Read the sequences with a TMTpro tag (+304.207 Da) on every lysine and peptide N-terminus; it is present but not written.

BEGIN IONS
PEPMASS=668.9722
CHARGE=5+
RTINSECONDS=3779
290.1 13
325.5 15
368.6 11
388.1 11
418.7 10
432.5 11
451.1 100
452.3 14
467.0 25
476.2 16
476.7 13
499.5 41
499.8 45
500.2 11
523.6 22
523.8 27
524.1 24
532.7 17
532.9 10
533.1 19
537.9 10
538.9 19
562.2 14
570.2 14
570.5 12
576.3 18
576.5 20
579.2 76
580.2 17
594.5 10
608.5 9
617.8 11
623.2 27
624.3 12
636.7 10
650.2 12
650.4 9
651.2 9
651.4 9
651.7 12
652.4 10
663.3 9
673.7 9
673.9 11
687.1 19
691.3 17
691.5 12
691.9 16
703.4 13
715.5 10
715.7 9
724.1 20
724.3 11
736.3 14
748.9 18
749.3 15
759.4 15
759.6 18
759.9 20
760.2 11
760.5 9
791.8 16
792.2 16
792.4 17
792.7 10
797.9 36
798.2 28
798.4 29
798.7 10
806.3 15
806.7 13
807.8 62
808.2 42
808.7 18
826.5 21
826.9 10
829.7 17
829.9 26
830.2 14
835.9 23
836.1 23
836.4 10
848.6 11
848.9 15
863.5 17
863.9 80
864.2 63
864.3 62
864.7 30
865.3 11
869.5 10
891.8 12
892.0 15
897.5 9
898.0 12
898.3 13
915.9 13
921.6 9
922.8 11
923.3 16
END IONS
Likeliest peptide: NGFIQSLKDDPSQS[Dehydrated]ANVLGEAQK
Certainty: about even
Runners-up: NGFIQSLKDDPS[Dehydrated]QSANVLGEAQK (less likely)
Fragment ions, taking the likeliest candidate: y1 451.1; y1 13C 452.3; y2 579.2; y2 13C 580.2; b3 623.2; b3 13C 624.3; y3 650.2; y11²⁺ 715.7; b4 736.3; y12²⁺ 759.4; y13²⁺ 807.8; y5 836.4; b10²⁺ 863.9; b5 864.3; y15²⁺ 922.8

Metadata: Sample source (organism): Homo sapiens. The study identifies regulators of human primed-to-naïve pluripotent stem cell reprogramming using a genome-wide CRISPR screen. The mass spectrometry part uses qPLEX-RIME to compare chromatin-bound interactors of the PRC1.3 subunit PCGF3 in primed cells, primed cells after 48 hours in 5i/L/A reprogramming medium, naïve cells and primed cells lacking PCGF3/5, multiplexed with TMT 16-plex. Recorded for this sample: material: pluripotent stem cell chromatin; extract: anti-PCGF3+5 chromatin immunoprecipitation (RIME). Proteolysis: trypsin. The spectra come from Orbitrap Fusion Lumos, and fragmentation was by CID. Expect fragment mass errors of up to 0.5 m/z.